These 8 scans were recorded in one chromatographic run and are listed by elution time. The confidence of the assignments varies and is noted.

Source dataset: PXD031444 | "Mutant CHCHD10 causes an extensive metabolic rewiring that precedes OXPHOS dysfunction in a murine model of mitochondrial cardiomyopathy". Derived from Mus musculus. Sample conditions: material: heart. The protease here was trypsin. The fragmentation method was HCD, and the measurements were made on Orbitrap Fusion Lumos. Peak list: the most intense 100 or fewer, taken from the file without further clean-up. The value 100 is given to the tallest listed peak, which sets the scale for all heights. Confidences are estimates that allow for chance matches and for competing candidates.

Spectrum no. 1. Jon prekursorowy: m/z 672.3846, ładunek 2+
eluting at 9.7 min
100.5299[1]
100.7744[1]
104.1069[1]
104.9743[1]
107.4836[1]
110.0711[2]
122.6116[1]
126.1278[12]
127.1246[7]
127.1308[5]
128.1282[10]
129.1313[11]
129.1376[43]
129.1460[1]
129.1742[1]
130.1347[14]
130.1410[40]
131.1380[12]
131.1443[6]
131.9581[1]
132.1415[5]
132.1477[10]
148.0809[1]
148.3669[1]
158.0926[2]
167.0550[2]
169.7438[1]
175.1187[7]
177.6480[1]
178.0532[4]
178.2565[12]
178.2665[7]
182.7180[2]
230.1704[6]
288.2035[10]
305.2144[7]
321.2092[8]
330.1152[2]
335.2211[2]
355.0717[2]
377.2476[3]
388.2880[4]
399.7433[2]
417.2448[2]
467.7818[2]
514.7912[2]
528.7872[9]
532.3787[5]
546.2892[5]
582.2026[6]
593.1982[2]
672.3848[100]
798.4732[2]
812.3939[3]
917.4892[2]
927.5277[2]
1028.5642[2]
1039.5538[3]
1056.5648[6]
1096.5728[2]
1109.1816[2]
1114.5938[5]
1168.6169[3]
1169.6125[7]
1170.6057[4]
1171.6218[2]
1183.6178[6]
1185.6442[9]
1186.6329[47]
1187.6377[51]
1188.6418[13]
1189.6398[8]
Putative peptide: [TMTpro]-KVHEEEIR
Probability: 0.55
Also possible: K[TMTpro]VHEEEIR (0.10); something else (0.35)
Positional isomers that this scan does not fully resolve.
Identified fragments (top candidate): 110.0711 H immonium; 126.1278 reporter ion; 127.1246 reporter ion; 127.1308 reporter ion; 128.1282 reporter ion; 129.1313 reporter ion; 129.1376 reporter ion; 129.1460 reporter ion; 130.1347 reporter ion; 130.1410 reporter ion; 131.1380 reporter ion; 131.1443 reporter ion; 132.1415 reporter ion; 132.1477 reporter ion; 158.0926 y1-NH3; 175.1187 y1; 288.2035 y2; 305.2144 whole tag; 399.7433 b4++; 417.2448 y3; 528.7872 b6++; 532.3787 b2; 546.2892 y4; 672.3848 p++; 798.4732 b4; 812.3939 y6; 927.5277 b5; 1028.5642 a6; 1056.5648 b6

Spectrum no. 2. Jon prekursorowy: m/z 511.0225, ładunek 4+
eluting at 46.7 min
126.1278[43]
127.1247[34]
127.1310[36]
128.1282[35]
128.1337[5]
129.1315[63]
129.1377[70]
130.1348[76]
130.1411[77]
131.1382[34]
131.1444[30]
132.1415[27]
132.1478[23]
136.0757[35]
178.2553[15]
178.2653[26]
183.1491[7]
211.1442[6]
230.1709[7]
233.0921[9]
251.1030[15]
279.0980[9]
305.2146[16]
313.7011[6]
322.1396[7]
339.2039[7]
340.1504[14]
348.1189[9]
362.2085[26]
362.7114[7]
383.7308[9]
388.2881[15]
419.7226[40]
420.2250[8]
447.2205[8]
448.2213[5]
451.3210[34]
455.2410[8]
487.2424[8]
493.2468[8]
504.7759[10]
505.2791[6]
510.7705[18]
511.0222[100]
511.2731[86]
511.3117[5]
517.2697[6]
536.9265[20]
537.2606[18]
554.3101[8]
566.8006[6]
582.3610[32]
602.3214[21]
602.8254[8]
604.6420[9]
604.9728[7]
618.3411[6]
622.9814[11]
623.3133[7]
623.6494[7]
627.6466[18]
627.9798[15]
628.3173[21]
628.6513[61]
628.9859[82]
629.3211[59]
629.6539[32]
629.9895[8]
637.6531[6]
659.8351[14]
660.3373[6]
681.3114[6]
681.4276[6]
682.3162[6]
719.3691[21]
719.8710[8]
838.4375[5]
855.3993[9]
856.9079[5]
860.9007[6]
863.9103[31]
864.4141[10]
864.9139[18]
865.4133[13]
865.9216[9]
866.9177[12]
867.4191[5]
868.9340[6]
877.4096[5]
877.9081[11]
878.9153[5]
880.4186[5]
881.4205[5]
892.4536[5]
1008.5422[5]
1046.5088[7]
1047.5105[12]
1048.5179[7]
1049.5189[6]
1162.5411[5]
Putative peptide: [TMTpro]-RFDDAVVQSDMK[TMTpro] plus a sodium ion in place of a proton (+21.982 Da), site not determined
Probability: 0.90
Species: Mus musculus
Identified fragments: 126.1278 reporter ion; 127.1247 reporter ion; 127.1310 reporter ion; 128.1282 reporter ion; 128.1337 reporter ion; 129.1315 reporter ion; 129.1377 reporter ion; 130.1348 reporter ion; 130.1411 reporter ion; 131.1382 reporter ion; 131.1444 reporter ion; 132.1415 reporter ion; 132.1478 reporter ion; 305.2146 whole tag; 362.2085 b3++; 362.7114 b3++ isotope; 419.7226 b4++; 420.2250 b4++ isotope; 451.3210 y1; 455.2410 b5++; 504.7759 b6++; 505.2791 b6++ isotope; 511.0222 p++++; 511.2731 p++++ isotope; 517.2697 y6++; 554.3101 b7++; 566.8006 y7++; 582.3610 y2; 602.3214 y8++; 602.8254 y8++ isotope; 618.3411 b8++; 659.8351 y9++; 660.3373 y9++ isotope; 719.3691 y3; 838.4375 b4; 892.4536 b5-NH3; 1008.5422 b6

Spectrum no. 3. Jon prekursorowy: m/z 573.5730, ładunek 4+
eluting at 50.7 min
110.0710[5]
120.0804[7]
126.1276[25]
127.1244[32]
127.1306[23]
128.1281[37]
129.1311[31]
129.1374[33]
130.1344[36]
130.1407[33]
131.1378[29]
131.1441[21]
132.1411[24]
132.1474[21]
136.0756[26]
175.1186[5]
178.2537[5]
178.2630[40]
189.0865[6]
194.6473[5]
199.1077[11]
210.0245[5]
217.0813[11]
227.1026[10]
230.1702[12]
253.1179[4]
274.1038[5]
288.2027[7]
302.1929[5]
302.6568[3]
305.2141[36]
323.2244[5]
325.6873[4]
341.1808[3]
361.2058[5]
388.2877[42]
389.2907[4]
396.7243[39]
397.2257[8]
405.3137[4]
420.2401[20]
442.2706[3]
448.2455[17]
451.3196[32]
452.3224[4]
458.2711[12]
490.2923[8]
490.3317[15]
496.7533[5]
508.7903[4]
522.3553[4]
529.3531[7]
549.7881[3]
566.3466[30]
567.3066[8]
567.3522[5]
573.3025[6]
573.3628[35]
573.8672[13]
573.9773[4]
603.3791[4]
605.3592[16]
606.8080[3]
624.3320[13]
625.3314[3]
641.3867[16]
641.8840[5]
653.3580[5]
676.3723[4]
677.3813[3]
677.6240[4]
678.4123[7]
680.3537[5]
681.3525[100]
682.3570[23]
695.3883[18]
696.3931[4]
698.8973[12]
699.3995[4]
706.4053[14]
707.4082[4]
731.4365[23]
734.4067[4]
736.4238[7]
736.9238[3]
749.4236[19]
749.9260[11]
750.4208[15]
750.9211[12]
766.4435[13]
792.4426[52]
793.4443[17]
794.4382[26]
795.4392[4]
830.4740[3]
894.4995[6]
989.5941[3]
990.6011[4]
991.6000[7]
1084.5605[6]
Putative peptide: [TMTpro]-DFGGITN[Deamidated]GK[TMTpro]PEDK[TMTpro]
Probability: 0.90
Chemical formula: C83[13C]21H166N18[15N]6O32
Species: Mus musculus
Identified fragments: 120.0804 F immonium; 126.1276 reporter ion; 127.1244 reporter ion; 127.1306 reporter ion; 128.1281 reporter ion; 129.1311 reporter ion; 129.1374 reporter ion; 130.1344 reporter ion; 130.1407 reporter ion; 131.1378 reporter ion; 131.1441 reporter ion; 132.1411 reporter ion; 132.1474 reporter ion; 189.0865 int TN[Deamidated]-CO; 199.1077 int PE-CO; 217.0813 int TN[Deamidated]; 227.1026 int PE; 274.1038 int TN[Deamidated]G; 305.2141 whole tag; 396.7243 y4++; 397.2257 y4++ isotope; 420.2401 b1; 451.3196 y1; 452.3224 y1 isotope; 490.3317 int GK[TMTpro]; 566.3466 y2; 567.3066 b2; 567.3522 y2 isotope; 605.3592 int N[Deamidated]GK[TMTpro]; 624.3320 b3; 625.3314 b3 isotope; 641.3867 y6++; 641.8840 y6++ isotope; 653.3580 a4; 677.3813 y3-H2O; 681.3525 b4; 682.3570 b4 isotope; 695.3883 y3; 696.3931 y3 isotope; 698.8973 y7++; 699.3995 y7++ isotope; 706.4053 int TN[Deamidated]GK[TMTpro]; 707.4082 int TN[Deamidated]GK[TMTpro] isotope; 749.4236 y8++; 749.9260 y8++ isotope; 750.4208 y8++ 2nd isotope; 750.9211 y8++ 3rd isotope; 766.4435 a5; 792.4426 y4; 793.4443 y4 isotope; 794.4382 b5; 795.4392 b5 isotope

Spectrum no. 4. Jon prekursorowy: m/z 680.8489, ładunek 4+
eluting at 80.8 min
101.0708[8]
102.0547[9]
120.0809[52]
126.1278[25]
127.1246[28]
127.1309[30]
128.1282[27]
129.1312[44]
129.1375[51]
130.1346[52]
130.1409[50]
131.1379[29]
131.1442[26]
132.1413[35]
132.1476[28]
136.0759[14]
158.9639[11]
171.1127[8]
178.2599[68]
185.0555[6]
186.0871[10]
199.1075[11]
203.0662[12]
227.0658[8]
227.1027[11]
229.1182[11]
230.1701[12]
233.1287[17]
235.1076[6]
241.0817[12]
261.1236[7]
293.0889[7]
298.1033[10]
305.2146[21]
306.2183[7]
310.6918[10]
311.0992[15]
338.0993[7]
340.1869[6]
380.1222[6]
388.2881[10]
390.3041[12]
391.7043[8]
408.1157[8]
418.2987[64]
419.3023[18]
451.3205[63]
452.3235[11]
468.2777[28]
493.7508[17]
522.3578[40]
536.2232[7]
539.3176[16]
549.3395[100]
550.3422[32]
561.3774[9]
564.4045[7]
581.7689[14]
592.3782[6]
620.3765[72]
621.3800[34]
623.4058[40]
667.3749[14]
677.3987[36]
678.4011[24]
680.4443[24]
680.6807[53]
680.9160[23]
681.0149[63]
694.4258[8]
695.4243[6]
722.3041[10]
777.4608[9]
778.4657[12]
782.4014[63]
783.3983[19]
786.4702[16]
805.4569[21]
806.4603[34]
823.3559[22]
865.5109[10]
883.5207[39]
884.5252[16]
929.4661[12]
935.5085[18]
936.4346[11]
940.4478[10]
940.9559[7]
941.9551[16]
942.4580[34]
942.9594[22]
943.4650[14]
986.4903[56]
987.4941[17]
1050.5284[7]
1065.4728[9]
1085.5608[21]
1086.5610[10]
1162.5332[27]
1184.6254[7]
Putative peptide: [TMTpro]-YAQDFGVVEESC[Carbamidomethyl]FPYTAK[TMTpro] isolated at M+1
Probability: 0.99
Chemical formula: C112[13C]14H185N23[15N]4O37S
Species: Mus musculus
Identified fragments: 101.0708 Q immonium; 102.0547 E immonium; 120.0809 F immonium; 126.1278 reporter ion; 127.1246 reporter ion; 127.1309 reporter ion; 128.1282 reporter ion; 129.1312 reporter ion; 129.1375 reporter ion; 130.1346 reporter ion; 130.1409 reporter ion; 131.1379 reporter ion; 131.1442 reporter ion; 132.1413 reporter ion; 132.1476 reporter ion; 136.0759 Y immonium; 305.2146 whole tag; 306.2183 whole tag isotope; 451.3205 y1; 452.3235 y1 isotope; 468.2777 b1; 522.3578 y2; 539.3176 b2; 623.4058 y3; 667.3749 b3; 782.4014 b4; 783.3983 b4 isotope; 786.4702 y4; 865.5109 y5-H2O; 883.5207 y5; 884.5252 y5 isotope; 929.4661 b5; 986.4903 b6; 987.4941 b6 isotope; 1085.5608 b7; 1086.5610 b7 isotope; 1184.6254 b8

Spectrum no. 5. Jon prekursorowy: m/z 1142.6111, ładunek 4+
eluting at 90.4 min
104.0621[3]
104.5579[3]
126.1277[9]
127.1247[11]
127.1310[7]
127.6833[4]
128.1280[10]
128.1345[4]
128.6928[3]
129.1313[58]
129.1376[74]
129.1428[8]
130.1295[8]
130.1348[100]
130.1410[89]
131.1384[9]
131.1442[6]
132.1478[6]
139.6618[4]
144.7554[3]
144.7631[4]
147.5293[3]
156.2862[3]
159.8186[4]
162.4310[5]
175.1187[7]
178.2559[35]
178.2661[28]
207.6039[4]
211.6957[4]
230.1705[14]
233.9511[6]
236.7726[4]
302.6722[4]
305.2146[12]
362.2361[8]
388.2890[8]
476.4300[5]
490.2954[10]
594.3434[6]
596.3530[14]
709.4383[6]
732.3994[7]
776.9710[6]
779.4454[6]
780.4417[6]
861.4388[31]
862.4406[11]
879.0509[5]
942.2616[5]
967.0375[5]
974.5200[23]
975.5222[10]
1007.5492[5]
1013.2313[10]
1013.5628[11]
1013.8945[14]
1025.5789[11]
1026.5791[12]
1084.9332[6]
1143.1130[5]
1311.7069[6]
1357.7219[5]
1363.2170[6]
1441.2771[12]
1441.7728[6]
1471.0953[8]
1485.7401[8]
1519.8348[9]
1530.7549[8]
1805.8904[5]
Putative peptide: [TMTpro]-GQNQELPEDVDPAK[TMTpro]K[TMTpro]ENYLSEQDFVSVFGITR isolated at M+2
Probability: 0.85
Also possible: something else (0.15)
Chemical formula: C184[13C]21H321N45[15N]6O65
Species: Mus musculus
Identified fragments: 126.1277 reporter ion; 127.1247 reporter ion; 127.1310 reporter ion; 128.1280 reporter ion; 128.1345 reporter ion; 129.1313 reporter ion; 129.1376 reporter ion; 129.1428 reporter ion; 130.1295 reporter ion; 130.1348 reporter ion; 130.1410 reporter ion; 131.1384 reporter ion; 131.1442 reporter ion; 132.1478 reporter ion; 175.1187 y1; 305.2146 whole tag; 362.2361 b1; 490.2954 b2; 732.3994 b4; 779.4454 y7; 780.4417 y7 isotope; 861.4388 b5; 862.4406 b5 isotope; 974.5200 b6; 975.5222 b6 isotope; 1025.5789 y9; 1026.5791 y9 isotope

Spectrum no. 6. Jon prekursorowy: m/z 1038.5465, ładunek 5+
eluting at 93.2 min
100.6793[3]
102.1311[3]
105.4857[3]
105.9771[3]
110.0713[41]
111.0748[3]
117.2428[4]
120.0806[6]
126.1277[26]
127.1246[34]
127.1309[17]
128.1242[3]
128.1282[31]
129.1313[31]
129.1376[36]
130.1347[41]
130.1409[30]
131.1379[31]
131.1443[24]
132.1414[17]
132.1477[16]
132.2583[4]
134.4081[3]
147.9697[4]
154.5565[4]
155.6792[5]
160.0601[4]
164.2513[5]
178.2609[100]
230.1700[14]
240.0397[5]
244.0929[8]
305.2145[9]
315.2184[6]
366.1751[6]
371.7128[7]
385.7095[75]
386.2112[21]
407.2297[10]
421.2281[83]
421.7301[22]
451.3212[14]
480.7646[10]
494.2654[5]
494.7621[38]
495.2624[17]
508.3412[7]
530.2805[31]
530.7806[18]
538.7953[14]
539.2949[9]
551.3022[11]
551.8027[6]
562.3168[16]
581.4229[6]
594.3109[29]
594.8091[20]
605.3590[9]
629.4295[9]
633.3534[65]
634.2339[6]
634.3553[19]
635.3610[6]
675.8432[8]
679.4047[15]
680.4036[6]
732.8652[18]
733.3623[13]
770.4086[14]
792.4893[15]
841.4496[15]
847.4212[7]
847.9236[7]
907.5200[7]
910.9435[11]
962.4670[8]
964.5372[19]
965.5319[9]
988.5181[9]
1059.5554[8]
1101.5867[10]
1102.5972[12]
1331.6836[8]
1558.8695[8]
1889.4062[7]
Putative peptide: [TMTpro]-EGAAHAFAQYNLDQFTPVK[TMTpro]IEGYEDQVLITEHGDLGNGK[TMTpro] isolated at M+1
Probability: 0.90
Chemical formula: C214[13C]21H359N53[15N]6O72
Species: Mus musculus
Identified fragments: 110.0713 H immonium; 111.0748 H immonium isotope; 120.0806 F immonium; 126.1277 reporter ion; 127.1246 reporter ion; 127.1309 reporter ion; 128.1242 reporter ion; 128.1282 reporter ion; 129.1313 reporter ion; 129.1376 reporter ion; 130.1347 reporter ion; 130.1409 reporter ion; 131.1379 reporter ion; 131.1443 reporter ion; 132.1414 reporter ion; 132.1477 reporter ion; 244.0929 int DQ; 305.2145 whole tag; 385.7095 b5++; 386.2112 b5++ isotope; 421.2281 b6++; 421.7301 b6++ isotope; 451.3212 y1; 494.7621 b7++; 495.2624 b7++ isotope; 508.3412 y2; 530.2805 b8++; 530.7806 b8++ isotope; 551.3022 y8++; 551.8027 y8++ isotope; 562.3168 b3; 594.3109 b9++; 594.8091 b9++ isotope; 605.3590 y3-NH3; 629.4295 int PVK[TMTpro]; 633.3534 b4; 634.3553 b4 isotope; 635.3610 b4 2nd isotope; 675.8432 b10++; 679.4047 y4; 680.4036 y4 isotope; 732.8652 b11++; 733.3623 b11++ isotope; 770.4086 b5; 792.4893 y5; 841.4496 b6; 907.5200 y6; 910.9435 b14++; 964.5372 y7; 965.5319 y7 isotope; 988.5181 b7; 1059.5554 b8; 1331.6836 y10

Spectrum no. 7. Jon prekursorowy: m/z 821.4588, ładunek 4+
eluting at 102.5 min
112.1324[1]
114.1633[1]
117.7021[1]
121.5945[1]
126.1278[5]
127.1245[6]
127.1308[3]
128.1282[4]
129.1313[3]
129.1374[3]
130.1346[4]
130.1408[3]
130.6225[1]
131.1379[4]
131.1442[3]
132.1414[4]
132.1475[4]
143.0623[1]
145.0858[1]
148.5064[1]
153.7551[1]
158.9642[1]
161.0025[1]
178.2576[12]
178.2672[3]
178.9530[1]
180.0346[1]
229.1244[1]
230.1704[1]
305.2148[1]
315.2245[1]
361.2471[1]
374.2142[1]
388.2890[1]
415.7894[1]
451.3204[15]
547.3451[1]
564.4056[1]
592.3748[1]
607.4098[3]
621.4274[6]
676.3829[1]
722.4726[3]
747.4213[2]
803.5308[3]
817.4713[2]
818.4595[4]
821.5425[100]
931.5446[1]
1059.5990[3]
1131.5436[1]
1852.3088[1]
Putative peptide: [TMTpro]-ELEAAIQPDTSLVSVM[Oxidation]TVNNEIGVK[TMTpro] isolated at M+1
Probability: 0.70
Also possible: [TMTpro]-ELEAAIQP[Oxidation]DTSLVSVMTVNNEIGVK[TMTpro] isolated at M+1 (0.15); something else (0.15)
Positional isomers that this scan does not fully resolve.
Species: Mus musculus
Identified fragments (top candidate): 126.1278 reporter ion; 127.1245 reporter ion; 127.1308 reporter ion; 128.1282 reporter ion; 129.1313 reporter ion; 129.1374 reporter ion; 130.1346 reporter ion; 130.1408 reporter ion; 131.1379 reporter ion; 131.1442 reporter ion; 132.1414 reporter ion; 132.1475 reporter ion; 305.2148 whole tag; 451.3204 y1; 547.3451 b2; 607.4098 y3; 676.3829 b3; 747.4213 b4; 818.4595 b5; 931.5446 b6; 1059.5990 b7

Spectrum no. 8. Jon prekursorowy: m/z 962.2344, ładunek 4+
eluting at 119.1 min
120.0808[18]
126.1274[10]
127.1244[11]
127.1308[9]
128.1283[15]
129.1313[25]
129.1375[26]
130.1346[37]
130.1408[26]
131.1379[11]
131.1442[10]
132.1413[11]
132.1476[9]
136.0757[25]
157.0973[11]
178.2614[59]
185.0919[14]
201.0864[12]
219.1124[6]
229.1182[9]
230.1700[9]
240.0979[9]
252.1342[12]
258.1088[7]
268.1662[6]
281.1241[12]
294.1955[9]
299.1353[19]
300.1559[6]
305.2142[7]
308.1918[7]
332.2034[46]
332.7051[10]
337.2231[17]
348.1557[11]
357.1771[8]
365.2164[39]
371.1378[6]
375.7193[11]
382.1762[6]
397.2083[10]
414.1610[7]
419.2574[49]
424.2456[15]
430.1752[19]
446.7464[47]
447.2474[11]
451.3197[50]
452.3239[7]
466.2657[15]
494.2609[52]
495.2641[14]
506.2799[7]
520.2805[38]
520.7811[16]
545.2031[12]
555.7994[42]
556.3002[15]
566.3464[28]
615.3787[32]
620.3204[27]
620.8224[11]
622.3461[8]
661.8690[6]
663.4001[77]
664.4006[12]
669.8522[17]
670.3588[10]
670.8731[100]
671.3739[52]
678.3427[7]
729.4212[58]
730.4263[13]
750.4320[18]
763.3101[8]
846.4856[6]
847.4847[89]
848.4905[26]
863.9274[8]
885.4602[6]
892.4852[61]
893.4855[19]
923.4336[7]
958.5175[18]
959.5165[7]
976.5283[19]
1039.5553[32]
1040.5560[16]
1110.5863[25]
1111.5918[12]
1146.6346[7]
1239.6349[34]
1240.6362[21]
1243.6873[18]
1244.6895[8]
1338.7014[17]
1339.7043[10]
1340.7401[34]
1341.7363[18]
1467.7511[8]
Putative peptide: [TMTpro]-NPVNYFAEVEQMAFDPSNM[Oxidation]PPGIEPSPDK[TMTpro] isolated at M+1
Probability: 0.40
Also possible: [TMTpro]-NPVNYFAEVEQM[Oxidation]AFDPSNMPPGIEPSPDK[TMTpro] isolated at M+1 (0.40); [TMTpro]-NPVNYFAEVEQMAFDP[Oxidation]SNMPPGIEPSPDK[TMTpro] isolated at M+1 (0.10); something else (0.10)
Positional isomers that this scan does not fully resolve.
Species: Mus musculus
Identified fragments (top candidate): 120.0808 F immonium; 126.1274 reporter ion; 127.1244 reporter ion; 127.1308 reporter ion; 128.1283 reporter ion; 129.1313 reporter ion; 129.1375 reporter ion; 130.1346 reporter ion; 130.1408 reporter ion; 131.1379 reporter ion; 131.1442 reporter ion; 132.1413 reporter ion; 132.1476 reporter ion; 136.0757 Y immonium; 157.0973 int PS-CO; 185.0919 int PS; 201.0864 int AE; 219.1124 int FA; 229.1182 int EV; 240.0979 int EQ-H2O; 252.1342 int PPG; 258.1088 int EQ; 268.1662 int PGI; 281.1241 int PSN-H2O; 299.1353 int PSN; 300.1559 int AEV; 305.2142 whole tag; 332.2034 y3++; 332.7051 y3++ isotope; 348.1557 int FAE; 357.1771 int VEQ; 365.2164 int PPGI; 375.7193 y4++; 382.1762 int YFA; 397.2083 int PGIE; 414.1610 int DPSN; 419.2574 b1; 424.2456 y5++; 451.3197 y1; 452.3239 y1 isotope; 494.2609 int PPGIE; 495.2641 int PPGIE isotope; 566.3464 y2; 615.3787 b3; 622.3461 y9++; 661.8690 y10-H2O++; 663.4001 y3; 664.4006 y3 isotope; 670.8731 y10++; 671.3739 y10++ isotope; 729.4212 b4; 730.4263 b4 isotope; 750.4320 y4; 847.4847 y5; 848.4905 y5 isotope; 892.4852 b5; 893.4855 b5 isotope; 958.5175 y6-H2O; 959.5165 y6-H2O isotope; 976.5283 y6; 1039.5553 b6; 1040.5560 b6 isotope; 1110.5863 b7; 1111.5918 b7 isotope; 1146.6346 y8; 1239.6349 b8; 1240.6362 b8 isotope; 1243.6873 y9; 1244.6895 y9 isotope; 1338.7014 b9; 1339.7043 b9 isotope; 1340.7401 y10; 1341.7363 y10 isotope; 1467.7511 b10